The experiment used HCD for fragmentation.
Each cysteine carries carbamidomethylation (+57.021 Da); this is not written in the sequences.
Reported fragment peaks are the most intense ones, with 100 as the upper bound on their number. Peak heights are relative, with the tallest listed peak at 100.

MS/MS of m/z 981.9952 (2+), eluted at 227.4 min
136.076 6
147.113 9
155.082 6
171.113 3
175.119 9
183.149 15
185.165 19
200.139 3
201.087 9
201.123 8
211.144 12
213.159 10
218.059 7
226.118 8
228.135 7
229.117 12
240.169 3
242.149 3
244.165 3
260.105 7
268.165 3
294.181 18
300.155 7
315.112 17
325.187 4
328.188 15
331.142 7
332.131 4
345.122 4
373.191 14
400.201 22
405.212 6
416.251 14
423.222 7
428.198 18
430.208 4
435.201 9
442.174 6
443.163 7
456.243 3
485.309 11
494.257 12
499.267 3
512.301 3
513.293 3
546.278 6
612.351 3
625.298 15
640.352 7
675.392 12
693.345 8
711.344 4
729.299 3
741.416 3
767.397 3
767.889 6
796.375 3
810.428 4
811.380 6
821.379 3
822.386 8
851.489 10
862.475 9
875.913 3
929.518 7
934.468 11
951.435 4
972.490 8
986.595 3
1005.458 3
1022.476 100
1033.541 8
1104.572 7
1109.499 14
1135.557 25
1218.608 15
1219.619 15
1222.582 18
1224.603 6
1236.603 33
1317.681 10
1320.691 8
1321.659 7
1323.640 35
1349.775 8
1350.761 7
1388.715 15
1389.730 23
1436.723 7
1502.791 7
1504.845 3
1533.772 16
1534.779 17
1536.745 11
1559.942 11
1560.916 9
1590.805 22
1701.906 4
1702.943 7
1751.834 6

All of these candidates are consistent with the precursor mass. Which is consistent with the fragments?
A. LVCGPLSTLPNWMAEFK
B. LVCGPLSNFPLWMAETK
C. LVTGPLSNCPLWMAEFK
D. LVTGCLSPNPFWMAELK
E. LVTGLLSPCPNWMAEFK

Option A.

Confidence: high
Annotated peaks: 147.113: y1; 155.082: internal GP; 183.149: internal PL-CO; 185.165: a2; 201.087: internal AE; 201.123: internal LS; 211.144: internal PL; 213.159: b2; 218.059: internal CG; 260.105: internal VC; 268.165: internal GPL; 294.181: y2; 315.112: internal CGP; 325.187: internal LPN; 373.191: b3; 405.212: y3-H2O; 423.222: y3; 428.198: internal CGPL; 430.208: b4; 494.257: y4; 612.351: a6; 625.298: y5; 640.352: b6; 729.299: internal PNWMAE; 767.397: y13(2+); 811.380: y6; 875.913: y15(2+); 1005.458: y8-NH3; 1022.476: y8; 1135.557: y9; 1218.608: y10-H2O; 1219.619: y10-H2O iso1; 1236.603: y10; 1321.659: b12-NH3; 1323.640: y11; 1436.723: y12; 1533.772: y13; 1534.779: y13 iso1; 1590.805: y14